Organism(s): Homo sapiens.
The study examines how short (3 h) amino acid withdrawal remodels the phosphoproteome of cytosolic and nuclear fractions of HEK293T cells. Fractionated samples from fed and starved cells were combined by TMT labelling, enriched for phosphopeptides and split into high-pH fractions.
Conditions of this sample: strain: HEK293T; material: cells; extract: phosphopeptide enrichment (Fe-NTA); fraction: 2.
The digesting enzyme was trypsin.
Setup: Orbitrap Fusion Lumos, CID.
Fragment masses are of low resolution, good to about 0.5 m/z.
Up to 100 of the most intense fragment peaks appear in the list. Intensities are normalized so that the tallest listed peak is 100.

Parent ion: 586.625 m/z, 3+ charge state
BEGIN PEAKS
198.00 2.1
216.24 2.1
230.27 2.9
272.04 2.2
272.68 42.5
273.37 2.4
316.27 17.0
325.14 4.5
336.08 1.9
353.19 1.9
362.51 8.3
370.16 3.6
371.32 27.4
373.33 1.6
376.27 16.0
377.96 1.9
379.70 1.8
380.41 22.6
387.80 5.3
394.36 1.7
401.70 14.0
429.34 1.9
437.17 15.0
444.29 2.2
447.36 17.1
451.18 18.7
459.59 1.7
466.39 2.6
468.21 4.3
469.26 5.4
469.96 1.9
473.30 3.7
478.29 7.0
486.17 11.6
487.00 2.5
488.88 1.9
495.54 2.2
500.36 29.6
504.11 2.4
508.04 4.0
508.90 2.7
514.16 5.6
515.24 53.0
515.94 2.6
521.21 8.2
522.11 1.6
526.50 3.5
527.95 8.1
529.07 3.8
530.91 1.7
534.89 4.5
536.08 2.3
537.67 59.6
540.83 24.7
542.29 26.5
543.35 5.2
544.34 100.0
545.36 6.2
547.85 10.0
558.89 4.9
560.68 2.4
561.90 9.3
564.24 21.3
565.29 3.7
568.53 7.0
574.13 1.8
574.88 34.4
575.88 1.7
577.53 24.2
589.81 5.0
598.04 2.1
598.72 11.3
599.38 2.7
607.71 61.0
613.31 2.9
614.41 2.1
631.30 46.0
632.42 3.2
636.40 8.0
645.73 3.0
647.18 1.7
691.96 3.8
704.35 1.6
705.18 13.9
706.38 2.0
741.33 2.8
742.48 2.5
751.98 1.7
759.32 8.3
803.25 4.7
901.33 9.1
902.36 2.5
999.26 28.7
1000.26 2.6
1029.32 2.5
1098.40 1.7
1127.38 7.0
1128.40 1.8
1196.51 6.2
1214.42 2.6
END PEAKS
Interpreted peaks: [(376.27, "y1"), (447.36, "y2"), (544.34, "y3"), (272.68, "y3^2+"), (631.30, "y4"), (316.27, "y4^2+"), (759.32, "y5"), (380.41, "y5^2+"), (478.29, "y7^2+"), (561.90, "y8^2+"), (645.73, "y10^2+"), (468.21, "b2"), (636.40, "b4"), (803.25, "b5"), (999.26, "b7"), (500.36, "b7^2+"), (1127.38, "b8"), (564.24, "b8^2+"), (1214.42, "b9"), (607.71, "b9^2+"), (691.96, "b11^2+"), (613.31, "y4-H2O"), (741.33, "y5-H2O"), (370.16, "b2-H3PO4"), (705.18, "b5-H3PO4"), (401.70, "b6-H3PO4^2+"), (901.33, "b7-H3PO4"), (515.24, "b8-H3PO4^2+"), (1196.51, "b9-H2O"), (558.89, "b9-H3PO4^2+"), (598.72, "b9-H2O^2+"), (545.36, "y3 13C"), (902.36, "b7-H3PO4 13C"), (1000.26, "b7 13C"), (1128.40, "b8 13C")]
Sequence: [+229.1629]-S[+79.9663]APAS[+79.9663]PVQSPAK[+229.1629], confident, 99%
Modified residues: a TMT 6/10/11-plex tag on the N-terminus, phosphorylation on S1, phosphorylation on S5 and a TMT 6/10/11-plex tag on K12
Chemical formula: C65[13C]8H124N16[15N]2O27P2
Calculated monoisotopic mass: 1756.8568 Da
Cleavages seen: 8 of 11
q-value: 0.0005
Source protein: Beta-adducin (ADD2, P35612)
Protein's organism: Homo sapiens
Order taken from the database: S1-A2, P3-A4, P6-V7